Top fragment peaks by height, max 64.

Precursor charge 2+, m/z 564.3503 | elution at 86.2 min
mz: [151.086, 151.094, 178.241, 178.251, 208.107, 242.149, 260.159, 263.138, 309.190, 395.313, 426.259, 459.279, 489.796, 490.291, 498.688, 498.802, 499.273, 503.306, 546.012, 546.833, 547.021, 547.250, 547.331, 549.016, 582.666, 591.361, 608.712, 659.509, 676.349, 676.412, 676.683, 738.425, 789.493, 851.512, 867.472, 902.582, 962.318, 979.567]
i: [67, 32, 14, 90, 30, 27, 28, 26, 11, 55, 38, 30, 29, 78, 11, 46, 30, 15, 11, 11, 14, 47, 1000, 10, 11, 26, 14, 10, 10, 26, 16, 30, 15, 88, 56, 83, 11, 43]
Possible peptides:
* QPILRFLQL (confidence 99%)
PTMs: none; Elemental formula: C54H90N14O12; Calculated mass: 1126.6863 Da; Mass error: -0.2 ppm; Intensity explained: 27%; Bond coverage: 5 of 8; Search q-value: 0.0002; Observed mass: 1126.686 Da; Residues the ladder does not order: Q1-P2, R5-L7
Ions assigned: b2-H2O at 208.107; y2-H2O at 242.149; y2 at 260.159; b7-NH3(2+) at 426.259; b8-H2O(2+) at 489.796; b8-NH3(2+) at 490.291; b8(2+) at 498.802; b5-NH3 at 591.361; y5 at 676.412; b6-NH3 at 738.425; y6 at 789.493; b7-NH3 at 851.512; y7 at 902.582; b8-NH3 at 979.567

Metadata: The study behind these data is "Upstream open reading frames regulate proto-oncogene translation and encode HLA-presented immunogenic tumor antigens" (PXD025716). Taxonomy: Homo sapiens. Conditions of this sample: material: CD34-enriched hematopoietic progenitor cells from mobilized blood; clinical group: benign (no hematological malignancy); extract: HLA class I peptides (W6/32 immunoaffinity); method: nano-LC-MS/MS, Orbitrap Fusion Lumos, CID, positive. The peptides were measured without protease digestion. Tandem mass spectra were obtained by CID.